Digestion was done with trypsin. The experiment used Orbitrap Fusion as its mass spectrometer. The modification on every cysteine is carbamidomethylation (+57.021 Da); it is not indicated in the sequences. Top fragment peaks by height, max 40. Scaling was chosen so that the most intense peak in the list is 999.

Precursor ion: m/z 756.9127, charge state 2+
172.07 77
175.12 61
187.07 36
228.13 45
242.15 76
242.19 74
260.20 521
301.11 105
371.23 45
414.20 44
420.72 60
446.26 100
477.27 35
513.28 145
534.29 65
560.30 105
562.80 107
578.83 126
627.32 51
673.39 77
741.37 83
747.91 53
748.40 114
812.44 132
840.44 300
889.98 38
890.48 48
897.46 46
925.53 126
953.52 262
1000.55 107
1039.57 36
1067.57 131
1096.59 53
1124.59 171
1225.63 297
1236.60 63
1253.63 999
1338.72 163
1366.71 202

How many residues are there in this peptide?
Number of residues: 13.

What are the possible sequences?
IQDRPMVINGEIK (confident)

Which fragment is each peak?
int(NG) (172.07); int(GE) (187.07); int(IN) (228.13); b2+ (242.15); y2-H2O+ (242.19); y2+ (260.20); int(NGE) (301.11); y3-H2O+ (371.23); int(INGE) (414.20); b7++ (420.72); y4+ (446.26); b8++ (477.27); b4+ (513.28); b9++ (534.29); y5+ (560.30); b10++ (562.80); y10++ (578.83); b11++ (627.32); y6+ (673.39); b6+ (741.37); p-H2O++ (747.91); p-NH3++ (748.40); a7+ (812.44); b7+ (840.44); a8+ (925.53); b8+ (953.52); y9+ (1000.55); a9+ (1039.57); b9+ (1067.57); a10+ (1096.59); b10+ (1124.59); a11+ (1225.63); b11-NH3+ (1236.60); b11+ (1253.63); a12+ (1338.72); b12+ (1366.71)

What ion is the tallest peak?
Peak at m/z 1253.63, assigned b11+: the first 11 residues (IQDRPMVINGE), charge 1+.

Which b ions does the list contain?
b2, b4, b6, b7, b8, b9, b10, b11 and b12.

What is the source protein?
Dihydrolipoyllysine-residue succinyltransferase component of 2-oxoglutarate dehydrogenase complex (sucB, Q5LXC8, Ruegeria pomeroyi), residues 448 to 460.

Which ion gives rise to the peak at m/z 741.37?
The signal at m/z 741.37 is annotated b6+: the first 6 residues (IQDRPM), charge 1+.